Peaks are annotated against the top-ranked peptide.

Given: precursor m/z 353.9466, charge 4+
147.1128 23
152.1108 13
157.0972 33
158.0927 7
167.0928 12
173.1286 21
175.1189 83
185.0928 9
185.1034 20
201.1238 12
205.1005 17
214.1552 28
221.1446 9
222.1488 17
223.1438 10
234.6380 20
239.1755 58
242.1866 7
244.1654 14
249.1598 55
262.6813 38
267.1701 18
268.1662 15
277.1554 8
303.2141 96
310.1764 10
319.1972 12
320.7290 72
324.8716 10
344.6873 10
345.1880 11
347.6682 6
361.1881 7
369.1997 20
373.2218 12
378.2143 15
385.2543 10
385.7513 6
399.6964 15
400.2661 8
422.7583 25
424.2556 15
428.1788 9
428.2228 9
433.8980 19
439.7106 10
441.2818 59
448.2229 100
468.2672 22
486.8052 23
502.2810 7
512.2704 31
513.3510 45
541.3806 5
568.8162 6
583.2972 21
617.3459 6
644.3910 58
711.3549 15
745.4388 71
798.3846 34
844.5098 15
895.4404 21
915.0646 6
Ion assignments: y1 +R at 175.1189, y2 +H[Carbamidomethyl] at 369.1997, y2(2+) at 185.1034, y3 +V at 468.2672, y3(2+) at 234.6380, y4 +D at 583.2972, y5 +Q at 711.3549, y6 +S at 798.3846, y6(2+) at 399.6964, y7 +P at 895.4404, y7(2+) at 448.2229, y8(2+) +K at 512.2704, y9(2+) +L at 568.8162, y10(3+) +Y at 433.8980, b2 +LY at 277.1554, y1-17 at 158.0927, y5-17(2+) at 347.6682, y7-17(2+) at 439.7106, a2 at 249.1598, int PSQD at 428.1788
Hits:
- LYLKPSQDVH[Carbamidomethyl]R | 90%
PTMs: carbamidomethylation on H10
Formula: C63H101N19O18
Calculated mass: 1411.7572 Da
Share of listed intensity explained: 35%
Backbone bonds with an ion: 10 of 10
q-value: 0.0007
Protein's organism: Homo sapiens
Order not shown by the fragments: none

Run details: Derived from Homo sapiens. Conditions of this sample: material: purified recombinant MRN complex with ATM and DNA; strain: Expi293F (expression host); treatment: BS3 crosslinking with 80 bp dsDNA, ATP and ATM; extract: in-gel trypsin digest. Protein cleavage by trypsin. Mass spectrometer: Orbitrap Exploris 480. These are deconvoluted peaks, so an ion of higher charge, the precursor included, can appear at its 1+ m/z.